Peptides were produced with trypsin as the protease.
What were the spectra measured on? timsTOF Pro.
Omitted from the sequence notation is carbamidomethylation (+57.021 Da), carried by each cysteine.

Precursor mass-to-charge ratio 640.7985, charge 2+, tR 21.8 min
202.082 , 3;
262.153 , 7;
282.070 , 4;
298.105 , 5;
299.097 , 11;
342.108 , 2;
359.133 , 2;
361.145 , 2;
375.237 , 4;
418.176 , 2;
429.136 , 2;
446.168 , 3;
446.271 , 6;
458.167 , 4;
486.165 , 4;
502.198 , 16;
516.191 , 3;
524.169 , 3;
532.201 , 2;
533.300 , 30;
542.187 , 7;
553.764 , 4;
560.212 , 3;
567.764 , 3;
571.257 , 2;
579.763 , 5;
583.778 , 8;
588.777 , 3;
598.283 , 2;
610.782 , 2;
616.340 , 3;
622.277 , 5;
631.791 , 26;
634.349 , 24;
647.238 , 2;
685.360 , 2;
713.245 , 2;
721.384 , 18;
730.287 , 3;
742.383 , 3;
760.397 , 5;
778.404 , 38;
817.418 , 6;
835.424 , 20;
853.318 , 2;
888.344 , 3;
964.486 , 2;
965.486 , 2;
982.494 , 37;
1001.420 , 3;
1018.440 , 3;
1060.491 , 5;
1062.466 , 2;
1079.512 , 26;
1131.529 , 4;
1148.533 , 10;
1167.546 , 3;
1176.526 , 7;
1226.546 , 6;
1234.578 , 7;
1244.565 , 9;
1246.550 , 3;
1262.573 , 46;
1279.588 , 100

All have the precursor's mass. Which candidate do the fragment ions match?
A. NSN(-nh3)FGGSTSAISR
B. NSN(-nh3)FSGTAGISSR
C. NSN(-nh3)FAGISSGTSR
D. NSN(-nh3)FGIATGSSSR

The answer is NSN(-nh3)FGGSTSAISR, option A. The b and y ions that match come to 16 for A, 8 for B, 8 for C and 9 for D.

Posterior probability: 90%
Annotation: 202.082 -> b2, 262.153 -> y2, 282.070 -> b3-17, 299.097 -> b3, 359.133 -> N(-nh3)FGG internal, 375.237 -> y3, 429.136 -> b4-17, 446.168 -> b4, 446.271 -> y4, 486.165 -> b5-17, 533.300 -> y5, 560.212 -> b6, 583.778 -> y12^2+, 616.340 -> y6-18, 631.791 -> parent-18^2+, 634.349 -> y6, 647.238 -> b7, 721.384 -> y7, 730.287 -> b8-18, 760.397 -> y8-18, 778.404 -> y8, 817.418 -> y9-18, 835.424 -> y9, 888.344 -> b10-18, 964.486 -> y10-18, 965.486 -> y10-17, 982.494 -> y10, 1001.420 -> b11-18, 1062.466 -> y11-17, 1079.512 -> y11, 1148.533 -> y12-18